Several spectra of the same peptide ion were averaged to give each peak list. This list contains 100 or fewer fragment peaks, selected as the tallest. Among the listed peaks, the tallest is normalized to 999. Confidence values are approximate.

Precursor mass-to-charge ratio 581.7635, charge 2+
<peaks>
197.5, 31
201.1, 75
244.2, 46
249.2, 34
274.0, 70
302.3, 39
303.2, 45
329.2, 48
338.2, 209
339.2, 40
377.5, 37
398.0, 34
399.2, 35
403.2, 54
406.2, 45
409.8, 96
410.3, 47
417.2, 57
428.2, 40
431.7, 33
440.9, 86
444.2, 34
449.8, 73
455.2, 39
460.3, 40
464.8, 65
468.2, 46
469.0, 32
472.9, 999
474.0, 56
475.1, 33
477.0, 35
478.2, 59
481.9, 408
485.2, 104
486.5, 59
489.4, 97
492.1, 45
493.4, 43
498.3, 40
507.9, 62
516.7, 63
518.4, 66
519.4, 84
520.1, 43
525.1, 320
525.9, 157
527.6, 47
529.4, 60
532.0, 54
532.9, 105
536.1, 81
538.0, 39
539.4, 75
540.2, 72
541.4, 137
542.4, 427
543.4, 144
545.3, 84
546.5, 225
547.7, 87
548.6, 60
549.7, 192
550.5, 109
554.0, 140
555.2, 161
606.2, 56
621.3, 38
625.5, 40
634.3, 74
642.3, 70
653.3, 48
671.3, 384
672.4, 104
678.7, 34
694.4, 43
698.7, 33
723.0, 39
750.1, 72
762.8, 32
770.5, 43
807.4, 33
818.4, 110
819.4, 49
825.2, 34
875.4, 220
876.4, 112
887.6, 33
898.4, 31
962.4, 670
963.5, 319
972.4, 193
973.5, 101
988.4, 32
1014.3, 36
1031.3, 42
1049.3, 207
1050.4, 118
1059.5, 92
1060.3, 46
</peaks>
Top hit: ISSGM[Oxidation]EGFYR
Posterior probability: 99%
Alternatives: nothing close
Elemental formula: C50H75N13O17S
Theoretical neutral mass: 1161.5125 Da
Share of listed intensity explained: 52%
Protein: Aminopeptidase 1 (ape1, Q9USX1)
Location: 116-125
Protein's organism: Schizosaccharomyces pombe
Residues whose order the peaks leave open: none
Fragment matches: y8-H2O^2+ (472.9) | y8 (962.4) | y4 (542.4) | y8^2+ (481.9) | y5 (671.3) | y9^2+ (525.1) | y8 isotope (963.5) | y7 (875.4) | y2 (338.2) | y9 (1049.3) | y4 isotope (543.4) | y9 isotope (1050.4) | y7 isotope (876.4) | y6 (818.4) | y5 isotope (672.4) | y3 (485.2) | y6^2+ (409.8) | b2 (201.1) | y6 isotope (819.4) | y5-H2O (653.3) | y3-NH3 (468.2) | b6 (621.3) | b8-H2O (807.4) | b9 (988.4)

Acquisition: The biological material was derived from Schizosaccharomyces pombe. Which fragmentation method? CID. Fragment tolerance: 0.5 m/z.